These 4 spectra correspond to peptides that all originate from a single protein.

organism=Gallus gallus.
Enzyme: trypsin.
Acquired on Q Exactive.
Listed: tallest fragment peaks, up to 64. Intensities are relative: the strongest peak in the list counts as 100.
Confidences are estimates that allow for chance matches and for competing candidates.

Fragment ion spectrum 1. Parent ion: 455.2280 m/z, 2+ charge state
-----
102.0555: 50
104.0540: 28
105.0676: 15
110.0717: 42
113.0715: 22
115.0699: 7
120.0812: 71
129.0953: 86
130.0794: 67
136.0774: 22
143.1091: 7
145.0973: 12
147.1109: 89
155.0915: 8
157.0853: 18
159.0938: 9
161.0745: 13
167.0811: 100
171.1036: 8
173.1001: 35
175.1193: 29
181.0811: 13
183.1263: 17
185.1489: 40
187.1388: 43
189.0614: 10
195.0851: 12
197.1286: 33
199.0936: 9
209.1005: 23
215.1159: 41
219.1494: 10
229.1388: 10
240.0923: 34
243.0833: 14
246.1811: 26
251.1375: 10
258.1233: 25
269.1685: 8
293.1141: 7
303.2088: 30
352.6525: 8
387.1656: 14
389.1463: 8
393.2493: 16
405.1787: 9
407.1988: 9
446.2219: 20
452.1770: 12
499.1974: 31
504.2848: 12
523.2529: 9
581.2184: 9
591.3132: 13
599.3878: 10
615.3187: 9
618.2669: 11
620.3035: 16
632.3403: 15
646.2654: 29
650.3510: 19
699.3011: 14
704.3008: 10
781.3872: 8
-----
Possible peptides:
- QMEQFVK: almost certain, 99%
Interpreted peaks:
102.0555 → imm(E)
104.0540 → imm(M)
120.0812 → imm(F)
147.1109 → y1
243.0833 → b2-NH3
246.1811 → y2
387.1656 → int(EQF-H2O)
389.1463 → b3
393.2493 → y3
405.1787 → int(EQF)
446.2219 → precursor-H2O++
499.1974 → b4-H2O
504.2848 → y4-NH3
632.3403 → y5-H2O
646.2654 → b5-H2O
650.3510 → y5
781.3872 → y6

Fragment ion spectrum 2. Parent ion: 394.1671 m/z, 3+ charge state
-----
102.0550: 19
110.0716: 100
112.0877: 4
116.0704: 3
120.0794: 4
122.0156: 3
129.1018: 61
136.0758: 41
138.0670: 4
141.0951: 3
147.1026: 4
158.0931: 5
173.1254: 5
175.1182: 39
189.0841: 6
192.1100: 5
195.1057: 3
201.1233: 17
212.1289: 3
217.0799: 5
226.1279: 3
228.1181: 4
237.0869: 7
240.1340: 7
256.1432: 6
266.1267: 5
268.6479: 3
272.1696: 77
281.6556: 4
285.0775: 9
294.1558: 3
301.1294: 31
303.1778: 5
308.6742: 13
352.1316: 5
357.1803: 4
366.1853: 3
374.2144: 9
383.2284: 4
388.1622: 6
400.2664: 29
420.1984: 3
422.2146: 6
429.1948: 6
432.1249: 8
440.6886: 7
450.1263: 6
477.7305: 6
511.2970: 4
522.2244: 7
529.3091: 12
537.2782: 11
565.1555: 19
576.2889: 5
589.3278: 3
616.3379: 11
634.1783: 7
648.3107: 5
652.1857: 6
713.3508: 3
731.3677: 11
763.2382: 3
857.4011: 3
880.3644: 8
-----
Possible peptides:
- HYC(mmts)DSEKPR: almost certain, 99%
Interpreted peaks:
102.0550 → imm(E)
110.0716 → imm(H)
112.0877 → imm(R-NH3)
136.0758 → imm(Y)
158.0931 → y1-NH3
175.1182 → y1
217.0799 → int(SE)
272.1696 → y2
301.1294 → b2
308.6742 → y5++
357.1803 → y6-H2O++
366.1853 → y6++
388.1622 → precursor-H2O+++
400.2664 → y3
440.6886 → y7++
450.1263 → b3
511.2970 → y4-H2O
529.3091 → y4
565.1555 → b4
616.3379 → y5
634.1783 → b5-H2O
652.1857 → b5
713.3508 → y6-H2O
731.3677 → y6
880.3644 → y7

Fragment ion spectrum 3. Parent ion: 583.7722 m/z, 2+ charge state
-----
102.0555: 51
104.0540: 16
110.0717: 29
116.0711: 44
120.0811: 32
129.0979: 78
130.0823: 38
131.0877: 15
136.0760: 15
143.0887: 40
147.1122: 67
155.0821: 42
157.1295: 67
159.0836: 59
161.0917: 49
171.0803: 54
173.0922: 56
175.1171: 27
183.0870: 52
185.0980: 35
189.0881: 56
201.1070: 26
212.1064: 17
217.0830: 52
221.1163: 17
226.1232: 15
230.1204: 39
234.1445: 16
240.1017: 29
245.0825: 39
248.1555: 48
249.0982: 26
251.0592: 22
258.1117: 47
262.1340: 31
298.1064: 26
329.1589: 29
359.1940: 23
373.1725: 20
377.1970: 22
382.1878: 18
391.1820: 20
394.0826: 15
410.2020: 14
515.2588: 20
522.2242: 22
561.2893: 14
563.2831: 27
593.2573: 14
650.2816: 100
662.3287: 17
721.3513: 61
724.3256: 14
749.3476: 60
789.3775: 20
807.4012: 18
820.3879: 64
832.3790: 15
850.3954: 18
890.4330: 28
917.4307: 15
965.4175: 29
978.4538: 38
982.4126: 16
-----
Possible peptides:
- STSAAVGAMEDK: almost certain, 99%
Interpreted peaks:
102.0555 → imm(E)
104.0540 → imm(M)
147.1122 → y1
161.0917 → a2
189.0881 → b2
258.1117 → b3-H2O
373.1725 → y3-H2O
391.1820 → y3
522.2242 → y4
593.2573 → y5
650.2816 → y6
749.3476 → y7
820.3879 → y8
978.4538 → y10
Likely co-fragmented peptide: EADEGTWETK/2 at m/z 583.26, with y4 563.2831, y6 721.3513, y7 850.3954, y8 965.4175

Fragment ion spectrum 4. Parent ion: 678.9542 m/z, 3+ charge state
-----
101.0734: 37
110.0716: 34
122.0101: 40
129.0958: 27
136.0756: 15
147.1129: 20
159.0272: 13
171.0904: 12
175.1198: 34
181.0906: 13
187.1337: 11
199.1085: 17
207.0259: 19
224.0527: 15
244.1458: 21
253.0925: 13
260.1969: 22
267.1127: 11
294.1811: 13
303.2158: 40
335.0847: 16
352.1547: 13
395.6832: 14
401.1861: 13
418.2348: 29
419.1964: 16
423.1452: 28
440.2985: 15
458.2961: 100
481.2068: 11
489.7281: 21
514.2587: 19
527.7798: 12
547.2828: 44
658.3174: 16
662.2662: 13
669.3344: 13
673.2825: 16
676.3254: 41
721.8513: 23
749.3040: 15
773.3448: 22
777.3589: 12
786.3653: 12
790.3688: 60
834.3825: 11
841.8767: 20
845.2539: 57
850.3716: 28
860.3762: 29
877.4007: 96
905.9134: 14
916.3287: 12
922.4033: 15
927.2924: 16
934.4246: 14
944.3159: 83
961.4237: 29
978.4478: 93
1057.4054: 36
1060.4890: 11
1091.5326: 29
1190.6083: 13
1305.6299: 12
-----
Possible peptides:
- C(mmts)GQEEHDVLTSNEEDRK: almost certain, 99%
Interpreted peaks:
110.0716 → imm(H)
122.0101 → a1
147.1129 → y1
207.0259 → b2
253.0925 → int(HD)
303.2158 → y2
335.0847 → b3
395.6832 → y6++
481.2068 → int(EHDV)
489.7281 → y8++
547.2828 → y4
658.3174 → y5-H2O
673.2825 → precursor-NH3+++
676.3254 → y5
721.8513 → y12++
773.3448 → y6-NH3
777.3589 → y13-H2O++
786.3653 → y13++
790.3688 → y6
841.8767 → y14-H2O++
845.2539 → b7
860.3762 → y7-NH3
877.4007 → y7
905.9134 → y15-H2O++
916.3287 → a8
927.2924 → b8-NH3
934.4246 → y16-H2O++
944.3159 → b8
961.4237 → y8-NH3
978.4478 → y8
1057.4054 → b9
1091.5326 → y9
1190.6083 → y10
1305.6299 → y11

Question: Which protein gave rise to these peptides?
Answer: Testin (TES, Q90YH9).

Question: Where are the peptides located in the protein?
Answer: CGQEEHDVLTSNEEDRK (46-62), QMEQFVK (174-180), STSAAVGAMEDK (214-225), HYCDSEKPR (292-300).

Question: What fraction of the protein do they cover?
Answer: They cover 11% of the protein, 45 of its 422 residues.